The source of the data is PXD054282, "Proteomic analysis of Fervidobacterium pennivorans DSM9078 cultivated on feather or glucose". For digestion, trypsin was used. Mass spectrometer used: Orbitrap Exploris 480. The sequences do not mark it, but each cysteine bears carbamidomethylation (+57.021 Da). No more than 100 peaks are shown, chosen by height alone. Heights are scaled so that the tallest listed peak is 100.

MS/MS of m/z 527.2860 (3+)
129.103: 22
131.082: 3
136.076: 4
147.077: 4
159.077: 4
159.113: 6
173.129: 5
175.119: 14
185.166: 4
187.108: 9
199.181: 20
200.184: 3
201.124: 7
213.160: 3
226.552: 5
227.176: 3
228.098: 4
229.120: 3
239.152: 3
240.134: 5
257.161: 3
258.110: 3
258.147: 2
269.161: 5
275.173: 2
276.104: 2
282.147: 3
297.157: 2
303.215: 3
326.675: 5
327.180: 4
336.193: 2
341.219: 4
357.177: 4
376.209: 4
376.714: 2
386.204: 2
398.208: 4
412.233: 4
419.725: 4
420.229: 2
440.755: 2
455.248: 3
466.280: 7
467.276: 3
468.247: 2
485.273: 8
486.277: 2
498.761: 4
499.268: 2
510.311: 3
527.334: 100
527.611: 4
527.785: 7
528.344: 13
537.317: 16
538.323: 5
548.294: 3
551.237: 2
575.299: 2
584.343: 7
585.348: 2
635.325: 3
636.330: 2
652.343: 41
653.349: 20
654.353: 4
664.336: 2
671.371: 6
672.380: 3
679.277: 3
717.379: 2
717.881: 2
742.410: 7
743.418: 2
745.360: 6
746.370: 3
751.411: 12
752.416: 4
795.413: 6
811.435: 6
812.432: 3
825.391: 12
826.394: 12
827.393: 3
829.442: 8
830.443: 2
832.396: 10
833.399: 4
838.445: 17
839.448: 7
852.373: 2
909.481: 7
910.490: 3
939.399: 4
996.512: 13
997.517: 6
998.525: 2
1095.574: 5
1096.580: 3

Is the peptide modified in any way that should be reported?
No modification to report.

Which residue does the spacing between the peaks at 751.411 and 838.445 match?
That is a gap of 87.034, so it matches serine (S) (residue mass 87.032).

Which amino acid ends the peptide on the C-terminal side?
The residue is arginine (R).

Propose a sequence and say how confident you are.
KQEVVSASVDAYKR
Probability: 0.99

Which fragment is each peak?
| m/z | ion |
|---|---|
| 175.119 | y(1) |
| 303.215 | y(2) |
| 466.280 | y(3) |
| 537.317 | y(4) |
| 269.161 | y(4) 2+ |
| 652.343 | y(5) |
| 326.675 | y(5) 2+ |
| 751.411 | y(6) |
| 376.209 | y(6) 2+ |
| 838.445 | y(7) |
| 419.725 | y(7) 2+ |
| 909.481 | y(8) |
| 455.248 | y(8) 2+ |
| 996.512 | y(9) |
| 498.761 | y(9) 2+ |
| 1095.574 | y(10) |
| 548.294 | y(10) 2+ |
| 257.161 | b(2) |
| 386.204 | b(3) |
| 485.273 | b(4) |
| 584.343 | b(5) |
| 671.371 | b(6) |
| 336.193 | b(6) 2+ |
| 742.410 | b(7) |
| 829.442 | b(8) |
| 717.379 | y(13)-H2O 2+ |
| 239.152 | b(2)-H2O |
| 240.134 | b(2)-NH3 |
| 468.247 | b(4)-NH3 |
| 811.435 | b(8)-H2O |
| 131.082 | internal SA-CO |
| 159.077 | internal SA |
| 159.113 | internal VS-CO |
| 187.108 | internal VS |
| 201.124 | internal EV-CO |
| 229.120 | internal EV |
| 258.110 | internal QE |
| 258.147 | internal VSA |
| 357.177 | internal QEV |
| 136.076 | imm. Y |
| 376.714 | y(6) 2+ isotope |
| 420.229 | y(7) 2+ isotope |
| 486.277 | b(4) isotope |
| 499.268 | y(9) 2+ isotope |
| 538.323 | y(4) isotope |
| 585.348 | b(5) isotope |
| 653.349 | y(5) isotope |
| 654.353 | y(5) 2nd isotope |
| 672.380 | b(6) isotope |
| 717.881 | y(13)-H2O 2+ isotope |
| 743.418 | b(7) isotope |
| 752.416 | y(6) isotope |
| 812.432 | b(8)-H2O isotope |
| 830.443 | b(8) isotope |
| 839.448 | y(7) isotope |
| 910.490 | y(8) isotope |
| 997.517 | y(9) isotope |
| 998.525 | y(9) 2nd isotope |
| 1096.580 | y(10) isotope |

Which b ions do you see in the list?
b2, b3, b4, b5, b6, b7 and b8.

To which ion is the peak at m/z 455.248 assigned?
m/z 455.248: y(8) 2+, the last 8 residues (ASVDAYKR), charge 2+.

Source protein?
Uncharacterized protein (Ferpe_0931, H9UBZ9), residues 124 to 137.